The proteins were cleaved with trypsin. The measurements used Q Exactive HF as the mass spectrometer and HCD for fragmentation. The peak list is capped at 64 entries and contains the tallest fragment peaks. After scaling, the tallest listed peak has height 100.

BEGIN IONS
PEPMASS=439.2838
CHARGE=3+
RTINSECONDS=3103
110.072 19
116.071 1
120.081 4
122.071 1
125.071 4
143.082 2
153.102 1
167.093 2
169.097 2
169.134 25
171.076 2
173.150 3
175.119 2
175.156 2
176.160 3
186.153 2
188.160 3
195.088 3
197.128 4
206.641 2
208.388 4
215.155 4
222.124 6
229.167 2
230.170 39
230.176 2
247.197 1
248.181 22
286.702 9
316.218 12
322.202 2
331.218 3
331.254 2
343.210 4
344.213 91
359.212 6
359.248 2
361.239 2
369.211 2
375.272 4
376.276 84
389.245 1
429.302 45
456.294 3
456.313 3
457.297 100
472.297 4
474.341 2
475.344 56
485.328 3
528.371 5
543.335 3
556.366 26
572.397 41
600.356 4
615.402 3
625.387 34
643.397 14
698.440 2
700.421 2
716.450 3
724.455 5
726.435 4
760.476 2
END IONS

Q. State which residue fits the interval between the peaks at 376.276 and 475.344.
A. Peak-to-peak difference 99.068; matches valine (V), residue mass 99.068.

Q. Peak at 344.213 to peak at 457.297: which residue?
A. A gap of 113.084 fits leucine or isoleucine (L/I), residue mass 113.084.

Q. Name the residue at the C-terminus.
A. Lysine, symbol K.

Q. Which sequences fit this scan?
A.
  (tmt)-NIVSTPVK(tmt): 99%

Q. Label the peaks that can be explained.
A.
* 457.297 = b2
* 344.213 = b1
* 376.276 = y1
* 475.344 = y2
* 429.302 = a2
* 572.397 = y3
* 230.170 = intact tag
* 625.387 = b4-H2O
* 556.366 = b3
* 169.134 = internal PV-CO
* 643.397 = b4
* 316.218 = a1
* 286.702 = y3²⁺
* 528.371 = a3
* 726.435 = b5-H2O
* 197.128 = internal PV
* 615.402 = a4
* 359.248 = y1-NH3
* 760.476 = y5